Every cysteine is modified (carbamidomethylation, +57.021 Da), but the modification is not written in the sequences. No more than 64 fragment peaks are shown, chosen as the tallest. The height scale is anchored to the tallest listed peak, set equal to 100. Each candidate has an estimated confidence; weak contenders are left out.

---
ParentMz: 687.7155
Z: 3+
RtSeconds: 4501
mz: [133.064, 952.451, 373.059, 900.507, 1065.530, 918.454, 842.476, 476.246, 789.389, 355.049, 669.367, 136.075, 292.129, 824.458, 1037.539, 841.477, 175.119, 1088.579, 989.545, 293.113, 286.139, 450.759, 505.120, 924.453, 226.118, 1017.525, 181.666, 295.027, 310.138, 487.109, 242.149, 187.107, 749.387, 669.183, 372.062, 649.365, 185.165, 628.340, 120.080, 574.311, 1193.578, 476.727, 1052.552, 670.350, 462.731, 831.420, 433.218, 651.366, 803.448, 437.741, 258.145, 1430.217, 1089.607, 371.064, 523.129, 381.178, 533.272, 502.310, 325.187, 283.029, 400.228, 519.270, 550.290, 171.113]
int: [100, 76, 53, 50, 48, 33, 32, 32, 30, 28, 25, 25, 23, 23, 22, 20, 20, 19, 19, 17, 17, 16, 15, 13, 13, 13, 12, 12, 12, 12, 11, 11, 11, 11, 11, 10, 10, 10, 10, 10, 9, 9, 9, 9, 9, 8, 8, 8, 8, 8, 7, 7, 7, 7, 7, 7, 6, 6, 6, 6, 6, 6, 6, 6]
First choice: unknown

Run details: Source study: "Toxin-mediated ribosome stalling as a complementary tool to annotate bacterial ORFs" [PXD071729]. Source species: Mycobacterium tuberculosis H37Rv. The peptides result from digestion with trypsin. The measurements were made on Orbitrap Eclipse.